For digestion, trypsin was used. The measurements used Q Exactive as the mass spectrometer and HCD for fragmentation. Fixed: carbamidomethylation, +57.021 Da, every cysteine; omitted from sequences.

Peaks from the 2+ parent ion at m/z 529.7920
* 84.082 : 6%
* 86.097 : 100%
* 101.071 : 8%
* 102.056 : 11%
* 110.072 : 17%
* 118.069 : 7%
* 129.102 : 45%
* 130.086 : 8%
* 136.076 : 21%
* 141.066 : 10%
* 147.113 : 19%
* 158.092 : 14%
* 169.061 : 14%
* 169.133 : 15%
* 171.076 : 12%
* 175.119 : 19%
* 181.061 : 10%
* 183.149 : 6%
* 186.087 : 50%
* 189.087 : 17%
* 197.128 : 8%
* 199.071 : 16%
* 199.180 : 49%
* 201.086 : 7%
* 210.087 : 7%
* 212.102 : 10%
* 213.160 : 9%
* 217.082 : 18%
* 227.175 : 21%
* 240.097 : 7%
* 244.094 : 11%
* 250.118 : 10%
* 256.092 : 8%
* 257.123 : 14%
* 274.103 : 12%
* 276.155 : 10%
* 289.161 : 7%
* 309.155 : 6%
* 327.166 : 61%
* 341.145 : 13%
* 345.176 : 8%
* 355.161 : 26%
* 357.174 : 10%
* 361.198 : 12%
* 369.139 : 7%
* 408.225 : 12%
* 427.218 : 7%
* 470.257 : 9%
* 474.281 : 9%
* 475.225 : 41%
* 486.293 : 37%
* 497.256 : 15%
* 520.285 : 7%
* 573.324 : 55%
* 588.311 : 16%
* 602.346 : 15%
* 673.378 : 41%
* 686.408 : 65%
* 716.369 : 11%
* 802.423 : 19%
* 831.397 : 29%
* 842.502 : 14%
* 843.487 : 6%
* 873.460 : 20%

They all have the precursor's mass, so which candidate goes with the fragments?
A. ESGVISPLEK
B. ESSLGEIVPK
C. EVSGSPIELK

ESGVISPLEK, option A. b and y ion matches: 8 for A, 3 for B and 2 for C.

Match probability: 0.99
Peak assignments: 147.11: y1+, 276.16: y2+, 486.29: y4+, 573.32: y5+, 686.41: y6+, 842.50: y8+, 217.08: b2+, 274.10: b3+, 129.10: y1-H2O+, 130.09: y1-NH3+, 199.07: b2-H2O+, 256.09: b3-H2O+, 355.16: b4-H2O+, 102.06: a1+, 189.09: a2+, 427.22: SPLE internal, 84.08: imm. K-NH3, 86.10: imm. L/I
Probable second peptide in the scan: ANAEAQLWR, 2+, precursor 529.77. Ions: 175.12: y1+, 186.09: b2+, 257.12: b3+, 361.20: y2+, 474.28: y3+, 673.38: y5+, 802.42: y6+, 873.46: y7+